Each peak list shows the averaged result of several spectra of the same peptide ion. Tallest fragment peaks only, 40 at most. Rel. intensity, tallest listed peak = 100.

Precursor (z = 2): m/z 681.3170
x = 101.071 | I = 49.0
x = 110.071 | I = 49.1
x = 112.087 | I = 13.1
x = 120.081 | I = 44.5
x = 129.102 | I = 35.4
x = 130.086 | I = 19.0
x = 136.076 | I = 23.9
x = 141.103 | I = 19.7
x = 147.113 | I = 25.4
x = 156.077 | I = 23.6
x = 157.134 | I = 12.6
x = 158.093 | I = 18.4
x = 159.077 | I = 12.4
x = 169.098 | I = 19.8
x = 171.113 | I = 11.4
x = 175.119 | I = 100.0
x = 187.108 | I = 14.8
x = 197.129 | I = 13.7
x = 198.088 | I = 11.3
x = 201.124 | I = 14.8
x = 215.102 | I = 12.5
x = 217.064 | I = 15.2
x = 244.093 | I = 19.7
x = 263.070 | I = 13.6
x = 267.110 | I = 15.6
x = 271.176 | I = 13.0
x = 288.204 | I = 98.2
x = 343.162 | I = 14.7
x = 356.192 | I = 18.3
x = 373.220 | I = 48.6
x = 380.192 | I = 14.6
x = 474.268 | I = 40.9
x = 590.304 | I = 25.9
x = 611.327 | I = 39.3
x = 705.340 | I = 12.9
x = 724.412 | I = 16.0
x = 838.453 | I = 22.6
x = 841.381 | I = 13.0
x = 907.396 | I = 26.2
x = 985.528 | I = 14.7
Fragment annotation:
175.119,y1
373.220,y3
474.268,y4
611.327,y5
724.412,y6
838.453,y7
985.528,y8
263.070,b2
158.093,y1-NH3
356.192,y3-NH3
110.071,imm. H
112.087,imm. R-NH3
120.081,imm. F
Top hit: M(ox)N(deam)NFNLHTPTR (98%)
Modified residues: oxidation on M1 and deamidation on N2
Chemical formula: C57H88N18O19S
Matched intensity: 43%
Order taken from the database: M1-N2, P9-T10

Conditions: Sampled organism(s): Escherichia coli. Fragmentation technique: HCD.